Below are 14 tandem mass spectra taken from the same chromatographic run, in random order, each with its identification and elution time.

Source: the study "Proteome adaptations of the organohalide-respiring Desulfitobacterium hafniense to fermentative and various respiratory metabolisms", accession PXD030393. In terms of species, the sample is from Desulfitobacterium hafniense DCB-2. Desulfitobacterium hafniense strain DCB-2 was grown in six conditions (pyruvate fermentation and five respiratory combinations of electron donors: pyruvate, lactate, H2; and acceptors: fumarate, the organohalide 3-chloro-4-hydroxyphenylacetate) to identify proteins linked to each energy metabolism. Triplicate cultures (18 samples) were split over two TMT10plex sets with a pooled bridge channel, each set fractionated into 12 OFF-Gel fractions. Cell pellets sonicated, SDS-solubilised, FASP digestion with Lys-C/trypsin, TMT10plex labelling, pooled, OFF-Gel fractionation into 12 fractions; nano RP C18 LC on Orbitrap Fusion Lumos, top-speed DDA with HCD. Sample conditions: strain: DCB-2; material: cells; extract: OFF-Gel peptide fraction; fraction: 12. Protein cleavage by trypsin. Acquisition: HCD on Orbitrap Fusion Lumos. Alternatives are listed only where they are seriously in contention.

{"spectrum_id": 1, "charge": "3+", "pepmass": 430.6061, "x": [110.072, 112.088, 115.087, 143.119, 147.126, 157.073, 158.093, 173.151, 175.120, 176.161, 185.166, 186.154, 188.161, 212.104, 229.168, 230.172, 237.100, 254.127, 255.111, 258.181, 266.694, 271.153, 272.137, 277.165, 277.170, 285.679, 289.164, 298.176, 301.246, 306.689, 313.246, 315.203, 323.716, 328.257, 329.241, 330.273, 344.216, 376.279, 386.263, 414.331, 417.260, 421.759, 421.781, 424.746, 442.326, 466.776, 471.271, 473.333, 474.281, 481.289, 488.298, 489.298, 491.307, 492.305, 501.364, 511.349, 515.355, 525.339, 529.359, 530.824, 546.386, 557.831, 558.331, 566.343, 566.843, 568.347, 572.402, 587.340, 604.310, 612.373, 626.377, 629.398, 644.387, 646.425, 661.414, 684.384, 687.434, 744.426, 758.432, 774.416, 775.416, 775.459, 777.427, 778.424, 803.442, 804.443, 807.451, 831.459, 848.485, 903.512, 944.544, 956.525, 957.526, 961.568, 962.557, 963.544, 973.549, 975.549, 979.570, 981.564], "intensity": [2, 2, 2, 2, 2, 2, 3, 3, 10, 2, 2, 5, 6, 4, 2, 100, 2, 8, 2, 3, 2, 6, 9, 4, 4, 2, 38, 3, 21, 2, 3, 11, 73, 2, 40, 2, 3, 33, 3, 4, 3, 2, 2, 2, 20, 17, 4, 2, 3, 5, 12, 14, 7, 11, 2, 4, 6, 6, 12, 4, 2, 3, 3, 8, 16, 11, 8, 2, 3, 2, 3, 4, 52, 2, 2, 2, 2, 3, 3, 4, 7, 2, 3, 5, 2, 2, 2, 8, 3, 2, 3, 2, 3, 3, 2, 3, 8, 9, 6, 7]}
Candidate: [TMT6plex]-VISDNRK[TMT6plex] (confident)
Peak labels:
112.09,immonium R-17
230.17,intact tag
258.18,y2-17(2+)
266.69,y2(2+)
271.15,int(NR)
301.25,a1
315.20,y3-17(2+)
323.72,y3(2+)
329.24,b1
376.28,y1
414.33,a2
424.75,y5(2+)
442.33,b2
481.29,y6(2+)
501.36,a3
511.35,b3-18
515.36,y2-17
529.36,b3
626.38,b4-18
629.40,y3-17
644.39,b4
646.43,y3
744.43,y4-17
758.43,b5
831.46,y5-17
848.49,y5
944.54,y6-17
961.57,y6
Elution time: 53.3 minutes

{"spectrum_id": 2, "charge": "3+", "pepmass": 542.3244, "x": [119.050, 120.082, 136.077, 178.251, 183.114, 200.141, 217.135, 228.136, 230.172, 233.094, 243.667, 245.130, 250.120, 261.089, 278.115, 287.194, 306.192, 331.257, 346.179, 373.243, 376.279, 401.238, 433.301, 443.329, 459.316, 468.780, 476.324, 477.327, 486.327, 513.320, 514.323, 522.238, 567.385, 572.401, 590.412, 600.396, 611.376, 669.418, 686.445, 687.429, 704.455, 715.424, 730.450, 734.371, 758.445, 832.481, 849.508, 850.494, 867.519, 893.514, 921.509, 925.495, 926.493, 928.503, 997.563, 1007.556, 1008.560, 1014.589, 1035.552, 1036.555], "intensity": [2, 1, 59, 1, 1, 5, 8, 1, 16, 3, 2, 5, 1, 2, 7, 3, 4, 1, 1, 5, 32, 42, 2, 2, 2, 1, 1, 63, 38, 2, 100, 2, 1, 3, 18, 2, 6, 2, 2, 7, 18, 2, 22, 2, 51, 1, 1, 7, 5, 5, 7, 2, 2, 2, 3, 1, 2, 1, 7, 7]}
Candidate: [TMT6plex]-GNIPFYNLTK[TMT6plex] (confident)
Peak labels:
120.08,immonium F
136.08,immonium Y
200.14,int(NI-28)
217.14,int(PF-28)
228.14,int(NI)
230.17,intact tag
245.13,int(PF)
250.12,int(YN-28)
278.12,int(YN)
287.19,b1
373.24,a2
376.28,y1
401.24,b2
459.32,y2-18
477.33,y2
486.33,a3
514.32,b3
522.24,int(PFYN)
572.40,y3-18
590.41,y3
611.38,b4
686.45,y4-18
687.43,y4-17
704.46,y4
730.45,a5
758.45,b5
849.51,y5-18
850.49,y5-17
867.52,y5
893.51,a6
921.51,b6
997.56,y6-17
1007.56,a7
1008.56,a7 isotope
1014.59,y6
1035.55,b7
1036.56,b7 isotope
Elution time: 98.4 minutes

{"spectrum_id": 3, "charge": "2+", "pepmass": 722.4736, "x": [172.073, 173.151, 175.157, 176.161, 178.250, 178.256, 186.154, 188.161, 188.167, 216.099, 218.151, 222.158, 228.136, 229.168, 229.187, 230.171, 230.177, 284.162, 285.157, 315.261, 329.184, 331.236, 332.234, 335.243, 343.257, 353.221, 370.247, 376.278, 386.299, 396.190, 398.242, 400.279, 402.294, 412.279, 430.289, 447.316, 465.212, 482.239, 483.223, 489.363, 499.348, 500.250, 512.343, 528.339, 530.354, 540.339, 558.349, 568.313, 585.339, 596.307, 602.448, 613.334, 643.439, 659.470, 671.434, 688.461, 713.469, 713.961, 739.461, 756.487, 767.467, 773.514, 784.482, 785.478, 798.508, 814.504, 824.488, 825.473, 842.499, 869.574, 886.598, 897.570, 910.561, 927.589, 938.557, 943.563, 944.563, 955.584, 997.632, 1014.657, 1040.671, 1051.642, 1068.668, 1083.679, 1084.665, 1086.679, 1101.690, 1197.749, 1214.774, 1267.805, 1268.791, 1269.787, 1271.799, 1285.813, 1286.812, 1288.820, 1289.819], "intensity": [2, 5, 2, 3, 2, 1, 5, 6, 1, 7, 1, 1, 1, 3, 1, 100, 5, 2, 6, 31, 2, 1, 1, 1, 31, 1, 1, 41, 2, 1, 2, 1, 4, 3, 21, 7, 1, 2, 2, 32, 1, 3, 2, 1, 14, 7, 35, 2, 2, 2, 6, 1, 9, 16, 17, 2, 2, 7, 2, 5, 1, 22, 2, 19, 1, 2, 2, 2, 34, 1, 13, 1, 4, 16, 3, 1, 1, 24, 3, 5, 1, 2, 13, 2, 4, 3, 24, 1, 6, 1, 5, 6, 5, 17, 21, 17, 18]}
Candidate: [TMT6plex]-ISQLNGIIK[TMT6plex] (confident)
Peak labels:
172.07,int(NG)
216.10,int(SQ)
228.14,int(LN)
230.17,intact tag
285.16,int(LNG)
315.26,a1
329.18,int(SQL)
343.26,b1
376.28,y1
398.24,int(LNGI)
402.29,a2
412.28,b2-18
430.29,b2
489.36,y2
530.35,a3
540.34,b3-18
558.35,b3
602.45,y3
643.44,a4
659.47,y4
671.43,b4
713.47,precursor-18(2+)
713.96,precursor-17(2+)
756.49,y5-17
767.47,b5-18
773.51,y5
785.48,b5
814.50,a6
824.49,b6-18
825.47,b6-17
842.50,b6
869.57,y6-17
886.60,y6
927.59,a7
938.56,b7-17
955.58,b7
997.63,y7-17
1014.66,y7
1040.67,a8
1051.64,b8-17
1068.67,b8
1083.68,y8-18
1084.67,y8-17
1101.69,y8
Elution time: 94.6 minutes

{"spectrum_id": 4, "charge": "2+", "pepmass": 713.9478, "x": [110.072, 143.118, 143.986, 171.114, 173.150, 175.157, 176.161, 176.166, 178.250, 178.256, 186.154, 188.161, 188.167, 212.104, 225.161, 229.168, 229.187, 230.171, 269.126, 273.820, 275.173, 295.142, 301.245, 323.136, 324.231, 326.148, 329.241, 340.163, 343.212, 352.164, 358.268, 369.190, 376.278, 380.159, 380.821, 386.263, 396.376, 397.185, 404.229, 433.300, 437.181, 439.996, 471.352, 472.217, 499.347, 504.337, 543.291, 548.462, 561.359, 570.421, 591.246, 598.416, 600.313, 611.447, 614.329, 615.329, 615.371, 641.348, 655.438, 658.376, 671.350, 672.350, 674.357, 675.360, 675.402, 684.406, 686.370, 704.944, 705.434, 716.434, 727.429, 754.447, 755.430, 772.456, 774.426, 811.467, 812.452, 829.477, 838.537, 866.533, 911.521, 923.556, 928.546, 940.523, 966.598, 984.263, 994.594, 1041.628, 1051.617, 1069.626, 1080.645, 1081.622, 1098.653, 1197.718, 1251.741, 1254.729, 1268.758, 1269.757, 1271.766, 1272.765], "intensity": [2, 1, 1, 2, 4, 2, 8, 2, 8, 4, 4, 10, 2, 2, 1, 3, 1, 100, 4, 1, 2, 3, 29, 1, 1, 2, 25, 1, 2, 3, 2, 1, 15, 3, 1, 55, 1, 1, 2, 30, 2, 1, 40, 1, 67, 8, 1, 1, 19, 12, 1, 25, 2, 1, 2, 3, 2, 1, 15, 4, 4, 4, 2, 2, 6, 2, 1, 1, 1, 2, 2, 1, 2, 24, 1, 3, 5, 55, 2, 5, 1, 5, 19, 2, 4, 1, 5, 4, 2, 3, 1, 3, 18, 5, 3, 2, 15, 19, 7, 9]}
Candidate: [TMT6plex]-VGLVGPNGAGK[TMT6plex] (confident)
Peak labels:
143.12,int(GL-28)
171.11,int(GL)
212.10,int(PN)
230.17,intact tag
269.13,int(GPN)
301.25,a1
326.15,int(GPNG)
329.24,b1
340.16,int(PNGA)
358.27,a2
376.28,y1
386.26,b2
397.19,int(PNGAG)
433.30,y2
471.35,a3
499.35,b3
504.34,y3
561.36,y4
570.42,a4
598.42,b4
655.44,b5
658.38,y5-17
675.40,y5
704.94,precursor-18(2+)
705.43,precursor-17(2+)
755.43,y6-17
772.46,y6
812.45,y7-17
829.48,y7
838.54,a7
866.53,b7
911.52,y8-17
923.56,b8
928.55,y8
966.60,a9
994.59,b9
1041.63,y9
1051.62,b10
1081.62,y10-17
1098.65,y10
Elution time: 75.5 minutes

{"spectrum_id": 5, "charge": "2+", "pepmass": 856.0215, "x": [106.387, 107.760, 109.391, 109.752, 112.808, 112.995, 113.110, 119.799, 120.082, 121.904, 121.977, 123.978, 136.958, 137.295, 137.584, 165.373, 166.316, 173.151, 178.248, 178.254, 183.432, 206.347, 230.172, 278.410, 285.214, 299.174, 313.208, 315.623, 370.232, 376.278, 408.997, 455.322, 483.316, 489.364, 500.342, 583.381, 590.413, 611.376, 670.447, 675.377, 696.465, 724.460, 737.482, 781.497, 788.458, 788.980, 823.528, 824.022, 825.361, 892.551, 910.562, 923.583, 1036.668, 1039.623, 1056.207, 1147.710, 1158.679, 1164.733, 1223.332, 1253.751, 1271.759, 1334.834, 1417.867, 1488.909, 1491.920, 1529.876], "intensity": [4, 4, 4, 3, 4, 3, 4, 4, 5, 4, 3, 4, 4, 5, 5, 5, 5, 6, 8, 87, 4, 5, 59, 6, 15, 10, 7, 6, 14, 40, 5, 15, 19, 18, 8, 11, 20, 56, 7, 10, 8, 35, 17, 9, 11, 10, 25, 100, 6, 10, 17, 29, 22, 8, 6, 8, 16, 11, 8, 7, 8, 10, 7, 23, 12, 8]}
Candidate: [TMT6plex]-M[Oxidation]GLQIVSFTIK[TMT6plex] (confident)
Peak labels:
120.08,immonium F
230.17,intact tag
299.17,int(GLQ)
370.23,b2-64
376.28,y1
483.32,b3-64
489.36,y2
590.41,y3
611.38,b4-64
675.38,b4
724.46,b5-64
737.48,y4
788.46,b5
823.53,b6-64
824.02,precursor-64(2+)
910.56,b7-64
923.58,y6
1036.67,y7
1147.71,y8-17
1158.68,b9-64
1164.73,y8
1271.76,b10-64
1334.83,y10
Elution time: 108.2 minutes

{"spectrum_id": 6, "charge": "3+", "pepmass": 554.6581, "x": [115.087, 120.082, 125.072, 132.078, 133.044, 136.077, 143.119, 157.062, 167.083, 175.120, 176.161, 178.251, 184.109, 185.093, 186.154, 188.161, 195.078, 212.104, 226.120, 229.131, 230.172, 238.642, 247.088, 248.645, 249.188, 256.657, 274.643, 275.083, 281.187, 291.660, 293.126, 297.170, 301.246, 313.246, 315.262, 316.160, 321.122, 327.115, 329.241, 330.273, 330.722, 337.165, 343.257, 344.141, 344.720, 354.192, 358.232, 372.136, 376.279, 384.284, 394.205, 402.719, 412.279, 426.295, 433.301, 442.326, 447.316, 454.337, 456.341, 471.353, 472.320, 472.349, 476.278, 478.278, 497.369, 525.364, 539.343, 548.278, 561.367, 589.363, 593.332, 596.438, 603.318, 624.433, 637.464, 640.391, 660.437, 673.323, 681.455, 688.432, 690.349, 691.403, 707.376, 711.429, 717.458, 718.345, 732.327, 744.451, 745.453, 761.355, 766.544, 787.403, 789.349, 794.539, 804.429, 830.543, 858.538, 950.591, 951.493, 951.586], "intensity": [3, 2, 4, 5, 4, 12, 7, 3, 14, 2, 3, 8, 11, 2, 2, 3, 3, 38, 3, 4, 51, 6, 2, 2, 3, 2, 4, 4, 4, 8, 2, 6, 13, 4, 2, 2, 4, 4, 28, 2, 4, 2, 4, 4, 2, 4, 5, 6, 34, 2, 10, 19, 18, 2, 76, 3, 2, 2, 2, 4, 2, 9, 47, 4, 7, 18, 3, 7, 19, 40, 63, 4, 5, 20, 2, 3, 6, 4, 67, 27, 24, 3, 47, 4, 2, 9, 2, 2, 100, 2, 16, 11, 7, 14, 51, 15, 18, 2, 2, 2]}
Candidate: [TMT6plex]-VM[Oxidation]IVGIPNC[Carbamidomethyl]GK[TMT6plex] (confident)
Peak labels:
133.04,immonium C(cam)
184.11,int(PN-28)
212.10,int(PN)
230.17,intact tag
247.09,int(NC[Carbamidomethyl]-28)
275.08,int(NC[Carbamidomethyl])
297.17,y3(2+)
301.25,a1
329.24,b1
354.19,y4(2+)
372.14,int(PNC[Carbamidomethyl])
376.28,y1
394.21,y5-17(2+)
402.72,y5(2+)
412.28,b2-64
433.30,y2
476.28,b2
525.36,b3-64
561.37,a3
589.36,b3
593.33,y3
624.43,b4-64
660.44,a4
681.46,b5-64
688.43,b4
690.35,y4-17
707.38,y4
717.46,a5
745.45,b5
787.40,y5-17
794.54,b6-64
804.43,y5
830.54,a6
858.54,b6
Elution time: 89.0 minutes

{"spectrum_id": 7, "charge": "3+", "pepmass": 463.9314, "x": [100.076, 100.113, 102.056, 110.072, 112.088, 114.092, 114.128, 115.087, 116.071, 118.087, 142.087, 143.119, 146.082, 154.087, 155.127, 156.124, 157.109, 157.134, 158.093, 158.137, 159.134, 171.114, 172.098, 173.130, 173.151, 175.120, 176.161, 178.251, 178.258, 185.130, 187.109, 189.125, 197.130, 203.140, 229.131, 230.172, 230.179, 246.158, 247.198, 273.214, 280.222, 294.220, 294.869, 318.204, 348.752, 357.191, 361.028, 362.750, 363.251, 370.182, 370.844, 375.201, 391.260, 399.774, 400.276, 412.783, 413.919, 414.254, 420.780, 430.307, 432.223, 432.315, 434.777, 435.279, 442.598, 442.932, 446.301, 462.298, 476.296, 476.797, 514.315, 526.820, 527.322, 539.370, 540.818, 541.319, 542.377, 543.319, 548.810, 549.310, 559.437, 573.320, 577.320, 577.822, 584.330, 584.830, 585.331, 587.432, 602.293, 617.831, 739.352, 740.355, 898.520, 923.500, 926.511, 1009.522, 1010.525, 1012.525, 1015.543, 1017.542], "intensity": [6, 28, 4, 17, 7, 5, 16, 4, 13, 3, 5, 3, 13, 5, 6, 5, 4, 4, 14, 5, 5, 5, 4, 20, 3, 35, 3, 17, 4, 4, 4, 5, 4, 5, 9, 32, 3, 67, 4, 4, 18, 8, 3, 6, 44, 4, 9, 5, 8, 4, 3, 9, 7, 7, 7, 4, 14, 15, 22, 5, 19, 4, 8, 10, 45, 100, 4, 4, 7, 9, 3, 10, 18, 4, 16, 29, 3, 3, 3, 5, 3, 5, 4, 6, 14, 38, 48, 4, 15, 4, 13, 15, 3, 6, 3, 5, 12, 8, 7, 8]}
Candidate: [TMT6plex]-K[TMT6plex]HGSM[Oxidation]EAR (confident)
Peak labels:
102.06,immonium E
110.07,immonium H
112.09,immonium R-17
157.11,y1-18
158.09,y1-17
175.12,y1
229.13,y2-17
230.17,intact tag
246.16,y2
294.22,b1(2+)
357.19,y3-18
362.75,b2(2+)
375.20,y3
391.26,b3(2+)
434.78,b4(2+)
442.60,precursor-64(3+)
559.44,a1
587.43,b1
602.29,y6-64
739.35,y7-64
Elution time: 32.1 minutes

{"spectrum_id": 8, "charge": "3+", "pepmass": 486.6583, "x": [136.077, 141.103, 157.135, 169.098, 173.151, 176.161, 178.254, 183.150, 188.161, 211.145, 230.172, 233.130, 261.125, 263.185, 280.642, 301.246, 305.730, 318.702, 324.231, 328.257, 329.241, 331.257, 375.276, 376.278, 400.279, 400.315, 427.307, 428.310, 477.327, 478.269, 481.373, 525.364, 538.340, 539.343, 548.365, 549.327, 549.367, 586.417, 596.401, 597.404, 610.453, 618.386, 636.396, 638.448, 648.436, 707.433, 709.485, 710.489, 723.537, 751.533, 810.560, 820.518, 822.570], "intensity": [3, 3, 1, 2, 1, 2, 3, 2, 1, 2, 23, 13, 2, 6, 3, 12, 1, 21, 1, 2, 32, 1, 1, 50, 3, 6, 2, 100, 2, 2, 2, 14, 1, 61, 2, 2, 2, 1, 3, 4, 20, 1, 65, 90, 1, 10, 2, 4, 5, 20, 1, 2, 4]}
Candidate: [TMT6plex]-VVPILAPYK[TMT6plex] (confident)
Peak labels:
136.08,immonium Y
141.10,int(AP-28)
169.10,int(AP)
183.15,int(PI-28)
211.15,int(PI)
230.17,intact tag
233.13,int(PY-28)
261.13,int(PY)
301.25,a1
318.70,y3(2+)
324.23,int(PIL)
329.24,b1
376.28,y1
400.32,a2
428.31,b2
525.36,b3
539.34,y2
610.45,a4
618.39,y3-18
636.40,y3
638.45,b4
707.43,y4
723.54,a5
751.53,b5
820.52,y5
822.57,b6
Elution time: 104.7 minutes

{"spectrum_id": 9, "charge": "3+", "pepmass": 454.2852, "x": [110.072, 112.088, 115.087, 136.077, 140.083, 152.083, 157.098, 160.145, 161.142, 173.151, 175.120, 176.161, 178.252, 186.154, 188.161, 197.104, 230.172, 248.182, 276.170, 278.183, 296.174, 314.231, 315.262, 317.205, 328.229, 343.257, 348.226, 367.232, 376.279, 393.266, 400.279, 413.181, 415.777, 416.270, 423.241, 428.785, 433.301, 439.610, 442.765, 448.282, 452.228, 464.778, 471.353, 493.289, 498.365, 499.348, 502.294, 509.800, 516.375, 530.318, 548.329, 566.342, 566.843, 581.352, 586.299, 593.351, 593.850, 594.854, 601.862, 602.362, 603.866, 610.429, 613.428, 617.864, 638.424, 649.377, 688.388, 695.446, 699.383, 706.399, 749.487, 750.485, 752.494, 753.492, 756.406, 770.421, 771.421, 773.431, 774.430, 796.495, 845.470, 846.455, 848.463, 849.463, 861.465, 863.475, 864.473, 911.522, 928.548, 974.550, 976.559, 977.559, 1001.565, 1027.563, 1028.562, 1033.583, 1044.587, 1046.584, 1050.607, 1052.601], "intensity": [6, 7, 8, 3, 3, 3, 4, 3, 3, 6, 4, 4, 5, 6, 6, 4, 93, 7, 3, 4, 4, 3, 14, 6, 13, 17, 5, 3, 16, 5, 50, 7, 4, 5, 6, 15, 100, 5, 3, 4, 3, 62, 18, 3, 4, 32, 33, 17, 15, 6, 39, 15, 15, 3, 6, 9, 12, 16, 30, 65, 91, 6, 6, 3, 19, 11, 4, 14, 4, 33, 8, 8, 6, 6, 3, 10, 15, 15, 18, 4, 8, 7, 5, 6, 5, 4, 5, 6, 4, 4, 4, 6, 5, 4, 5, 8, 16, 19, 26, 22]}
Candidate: [TMT6plex]-IGVRGTDGK[TMT6plex] (confident)
Peak labels:
112.09,immonium R-17
230.17,intact tag
315.26,a1
328.23,b4(2+)
343.26,b1
348.23,b5-17(2+)
376.28,y1
400.28,b2
416.27,y2-17
423.24,y6-17(2+)
433.30,y2
448.28,precursor-18(3+)
464.78,b7(2+)
471.35,a3
493.29,b8(2+)
499.35,b3
509.80,y8(2+)
530.32,y3-18
548.33,y3
638.42,b4-17
649.38,y4
688.39,y5-18
695.45,b5-17
706.40,y5
796.50,b6-17
845.47,y6-17
911.52,b7-17
928.55,b7
1001.57,y8-17
Elution time: 57.4 minutes

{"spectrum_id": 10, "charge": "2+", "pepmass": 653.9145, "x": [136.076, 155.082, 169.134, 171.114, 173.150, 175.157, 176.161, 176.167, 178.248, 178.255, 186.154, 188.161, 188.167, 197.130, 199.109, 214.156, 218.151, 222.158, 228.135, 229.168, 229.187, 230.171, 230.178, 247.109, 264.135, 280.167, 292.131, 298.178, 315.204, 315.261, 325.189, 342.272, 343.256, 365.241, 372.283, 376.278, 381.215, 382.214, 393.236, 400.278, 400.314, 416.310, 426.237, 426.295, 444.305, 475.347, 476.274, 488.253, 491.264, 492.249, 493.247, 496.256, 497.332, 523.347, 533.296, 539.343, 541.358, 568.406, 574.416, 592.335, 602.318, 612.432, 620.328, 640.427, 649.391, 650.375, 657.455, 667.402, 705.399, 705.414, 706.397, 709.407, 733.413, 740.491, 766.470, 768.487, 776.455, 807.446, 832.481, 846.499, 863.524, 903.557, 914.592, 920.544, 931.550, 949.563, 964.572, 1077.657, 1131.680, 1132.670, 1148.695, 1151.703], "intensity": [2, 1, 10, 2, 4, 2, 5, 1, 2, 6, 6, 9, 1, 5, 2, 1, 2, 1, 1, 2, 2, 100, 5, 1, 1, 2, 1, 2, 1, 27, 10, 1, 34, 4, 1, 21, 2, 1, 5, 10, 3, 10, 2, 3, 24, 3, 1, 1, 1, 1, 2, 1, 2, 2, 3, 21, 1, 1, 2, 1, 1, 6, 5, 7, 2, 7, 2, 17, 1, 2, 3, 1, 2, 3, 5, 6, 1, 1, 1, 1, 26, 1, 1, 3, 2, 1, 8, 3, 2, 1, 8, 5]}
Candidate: [TMT6plex]-LTPVQYK[TMT6plex] (confident)
Peak labels:
136.08,immonium Y
169.13,int(PV-28)
171.11,int(TP-28)
197.13,int(PV)
199.11,int(TP)
228.14,int(VQ)
230.17,intact tag
264.14,int(QY-28)
280.17,int(TPV-18)
292.13,int(QY)
298.18,int(TPV)
315.26,a1
325.19,int(PVQ)
343.26,b1
376.28,y1
416.31,a2
426.24,int(TPVQ)
426.30,b2-18
444.31,b2
488.25,int(PVQY)
523.35,b3-18
539.34,y2
541.36,b3
612.43,a4
640.43,b4
649.39,y3-18
650.38,y3-17
667.40,y3
740.49,a5
766.47,y4
768.49,b5
846.50,y5-17
863.52,y5
903.56,a6
931.55,b6
964.57,y6
Elution time: 77.8 minutes

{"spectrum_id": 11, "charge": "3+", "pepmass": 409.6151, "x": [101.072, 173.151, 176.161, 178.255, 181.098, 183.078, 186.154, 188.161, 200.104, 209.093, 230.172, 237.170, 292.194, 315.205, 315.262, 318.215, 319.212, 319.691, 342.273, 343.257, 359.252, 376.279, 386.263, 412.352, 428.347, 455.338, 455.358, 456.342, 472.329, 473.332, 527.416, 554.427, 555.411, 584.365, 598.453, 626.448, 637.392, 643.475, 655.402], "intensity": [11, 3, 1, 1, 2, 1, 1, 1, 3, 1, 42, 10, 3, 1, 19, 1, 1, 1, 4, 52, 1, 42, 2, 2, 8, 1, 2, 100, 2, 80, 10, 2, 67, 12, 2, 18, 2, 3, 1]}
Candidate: [TMT6plex]-ILVAQPK[TMT6plex] (confident)
Peak labels:
101.07,immonium Q
200.10,int(AQ)
230.17,intact tag
237.17,y2(2+)
315.26,a1
343.26,b1
359.25,y1-17
376.28,y1
428.35,a2
456.34,b2
473.33,y2
527.42,a3
555.41,b3
584.37,y3-17
598.45,a4
626.45,b4
655.40,y4-17
Elution time: 79.5 minutes

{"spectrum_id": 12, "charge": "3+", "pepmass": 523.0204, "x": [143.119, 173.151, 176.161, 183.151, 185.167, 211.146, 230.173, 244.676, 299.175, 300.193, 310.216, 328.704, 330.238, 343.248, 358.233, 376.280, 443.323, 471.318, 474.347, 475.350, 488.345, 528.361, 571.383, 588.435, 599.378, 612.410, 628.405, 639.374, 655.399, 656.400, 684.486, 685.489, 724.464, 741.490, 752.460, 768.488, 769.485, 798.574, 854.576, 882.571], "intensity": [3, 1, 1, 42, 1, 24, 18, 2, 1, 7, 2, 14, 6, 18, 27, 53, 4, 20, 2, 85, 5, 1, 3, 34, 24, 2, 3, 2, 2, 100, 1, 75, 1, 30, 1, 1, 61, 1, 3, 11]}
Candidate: [TMT6plex]-QLQGLIPLVK[TMT6plex] (confident)
Peak labels:
183.15,int(IP-28)
211.15,int(IP)
230.17,intact tag
299.18,int(LQG)
310.22,int(PLV)
330.24,a1
343.25,y4(2+)
358.23,b1
376.28,y1
443.32,a2
471.32,b2
475.35,y2
571.38,a3
588.44,y3
599.38,b3
628.41,a4
639.37,b4-17
656.40,b4
685.49,y4
741.49,a5
752.46,b5-17
769.49,b5
798.57,y5
854.58,a6
882.57,b6
Elution time: 110.1 minutes

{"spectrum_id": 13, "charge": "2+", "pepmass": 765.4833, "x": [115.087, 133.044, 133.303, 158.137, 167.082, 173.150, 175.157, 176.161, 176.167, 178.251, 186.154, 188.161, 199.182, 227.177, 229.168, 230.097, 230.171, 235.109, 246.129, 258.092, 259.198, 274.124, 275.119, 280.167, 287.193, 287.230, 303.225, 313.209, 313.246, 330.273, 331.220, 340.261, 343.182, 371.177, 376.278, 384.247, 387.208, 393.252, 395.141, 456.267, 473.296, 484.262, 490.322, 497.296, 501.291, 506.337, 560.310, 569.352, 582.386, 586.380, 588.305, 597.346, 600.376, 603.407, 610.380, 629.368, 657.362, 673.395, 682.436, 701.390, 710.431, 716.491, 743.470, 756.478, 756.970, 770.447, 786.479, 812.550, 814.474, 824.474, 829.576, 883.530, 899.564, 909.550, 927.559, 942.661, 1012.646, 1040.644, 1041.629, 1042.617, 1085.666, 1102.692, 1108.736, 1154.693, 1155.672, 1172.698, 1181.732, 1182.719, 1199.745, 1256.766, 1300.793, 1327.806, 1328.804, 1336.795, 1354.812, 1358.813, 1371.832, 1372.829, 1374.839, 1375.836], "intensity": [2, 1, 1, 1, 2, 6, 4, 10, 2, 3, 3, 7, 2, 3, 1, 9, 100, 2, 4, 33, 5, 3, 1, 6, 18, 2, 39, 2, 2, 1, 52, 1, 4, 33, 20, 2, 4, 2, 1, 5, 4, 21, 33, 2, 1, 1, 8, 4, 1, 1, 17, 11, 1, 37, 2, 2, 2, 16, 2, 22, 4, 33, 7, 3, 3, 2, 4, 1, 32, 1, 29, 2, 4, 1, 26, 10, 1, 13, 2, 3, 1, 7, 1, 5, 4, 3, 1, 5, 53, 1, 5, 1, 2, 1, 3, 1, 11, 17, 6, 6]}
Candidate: [TMT6plex]-TPC[Carbamidomethyl]ILLLNK[TMT6plex] (confident)
Peak labels:
133.04,immonium C(cam)
199.18,int(IL-28)
227.18,int(IL)
230.10,int(PC[Carbamidomethyl]-28)
230.17,intact tag
246.13,int(C[Carbamidomethyl]I-28)
258.09,int(PC[Carbamidomethyl])
274.12,int(C[Carbamidomethyl]I)
303.23,a1
331.22,b1
340.26,int(ILL)
371.18,int(PC[Carbamidomethyl]I)
376.28,y1
387.21,int(C[Carbamidomethyl]IL)
473.30,y2-17
484.26,int(PC[Carbamidomethyl]IL)
490.32,y2
560.31,a3
586.38,y3-17
588.31,b3
597.35,int(PC[Carbamidomethyl]ILL)
600.38,y8(2+)
603.41,y3
673.40,a4
701.39,b4
710.43,int(PC[Carbamidomethyl]ILLL)
716.49,y4
756.48,precursor-18(2+)
756.97,precursor-17(2+)
786.48,a5
812.55,y5-17
814.47,b5
829.58,y5
899.56,a6
909.55,b6-18
927.56,b6
942.66,y6
1012.65,a7
1040.64,b7
1085.67,y7-17
1102.69,y7
1154.69,b8
1182.72,y8-17
1199.75,y8
Elution time: 102.0 minutes

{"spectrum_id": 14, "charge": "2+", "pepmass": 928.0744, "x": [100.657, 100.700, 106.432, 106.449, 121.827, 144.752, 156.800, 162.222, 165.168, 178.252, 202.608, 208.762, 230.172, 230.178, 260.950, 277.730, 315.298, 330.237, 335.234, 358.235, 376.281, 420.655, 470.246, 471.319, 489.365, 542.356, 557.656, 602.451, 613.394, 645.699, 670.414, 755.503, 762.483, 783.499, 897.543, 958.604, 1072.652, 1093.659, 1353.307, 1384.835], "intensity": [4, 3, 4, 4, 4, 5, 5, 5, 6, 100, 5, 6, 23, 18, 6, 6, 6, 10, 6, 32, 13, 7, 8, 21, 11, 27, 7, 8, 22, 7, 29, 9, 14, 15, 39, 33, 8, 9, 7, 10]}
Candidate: [TMT6plex]-QIAAGLNPVC[Carbamidomethyl]LIK[TMT6plex] (confident)
Peak labels:
230.17,intact tag
330.24,a1
358.24,b1
376.28,y1
470.25,int(PVC[Carbamidomethyl]L)
471.32,b2
489.37,y2
542.36,b3
602.45,y3
613.39,b4
670.41,b5
755.50,a6
762.48,y4
783.50,b6
897.54,b7
958.60,y6
1072.65,y7
1093.66,b9
1384.84,y11
Elution time: 109.5 minutes